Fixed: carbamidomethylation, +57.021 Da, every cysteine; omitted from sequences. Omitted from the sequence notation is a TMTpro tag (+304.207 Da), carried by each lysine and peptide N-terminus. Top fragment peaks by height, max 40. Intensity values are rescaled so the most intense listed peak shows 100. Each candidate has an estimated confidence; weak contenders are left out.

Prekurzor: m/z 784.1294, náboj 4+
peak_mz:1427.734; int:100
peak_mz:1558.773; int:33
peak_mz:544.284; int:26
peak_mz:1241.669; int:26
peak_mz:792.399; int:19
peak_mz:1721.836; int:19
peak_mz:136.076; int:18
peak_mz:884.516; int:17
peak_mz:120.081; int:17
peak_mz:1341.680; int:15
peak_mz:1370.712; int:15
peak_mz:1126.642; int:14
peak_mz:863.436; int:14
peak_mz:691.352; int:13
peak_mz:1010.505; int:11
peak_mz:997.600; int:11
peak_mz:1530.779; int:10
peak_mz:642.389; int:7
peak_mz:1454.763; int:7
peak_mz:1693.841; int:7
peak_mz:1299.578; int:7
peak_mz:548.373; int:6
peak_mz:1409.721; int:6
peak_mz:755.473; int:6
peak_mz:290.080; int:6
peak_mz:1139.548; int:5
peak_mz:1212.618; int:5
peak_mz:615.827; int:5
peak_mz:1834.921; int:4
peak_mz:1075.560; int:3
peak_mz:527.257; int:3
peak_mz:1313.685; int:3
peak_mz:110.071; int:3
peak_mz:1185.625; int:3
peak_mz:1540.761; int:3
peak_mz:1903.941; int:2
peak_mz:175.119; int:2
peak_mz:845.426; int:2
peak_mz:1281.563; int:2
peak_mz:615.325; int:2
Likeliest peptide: LSHLELEDEGMYICEFATFPTGNR
Match probability: 0.99
Molecular formula: C132[13C]7H210N32[15N]2O44S2
Calculated mass: 3132.4857 Da
Cleavages seen: 18 of 23
Neutral mass: 3132.488 Da
Marked peaks: imm(H) = 110.071, imm(F) = 120.081, imm(Y) = 136.076, y1 = 175.119, int. CE = 290.080, y5-NH3 = 527.257, y5 = 544.284, b3 = 642.389, y6 = 691.352, b4 = 755.473, y7 = 792.399, y8-H2O = 845.426, y8 = 863.436, b5 = 884.516, b6 = 997.600, y9 = 1010.505, b7 = 1126.642, y10 = 1139.548, b8 = 1241.669, y11-H2O = 1281.563, y11 = 1299.578, b9 = 1370.712, b10-H2O = 1409.721, b10 = 1427.734, a11 = 1530.779, b11-H2O = 1540.761, b11 = 1558.773, a12 = 1693.841, b12 = 1721.836, b13 = 1834.921

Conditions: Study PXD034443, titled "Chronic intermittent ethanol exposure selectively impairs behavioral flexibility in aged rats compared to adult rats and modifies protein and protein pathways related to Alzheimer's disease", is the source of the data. Source organism: Rattus norvegicus. The sample: material: hippocampus; time: young adult (8 weeks old at start); tmt mix: ethanol gavage and water gavage rats; fraction: 21. Protease used: trypsin. These spectra were measured on Q Exactive HF.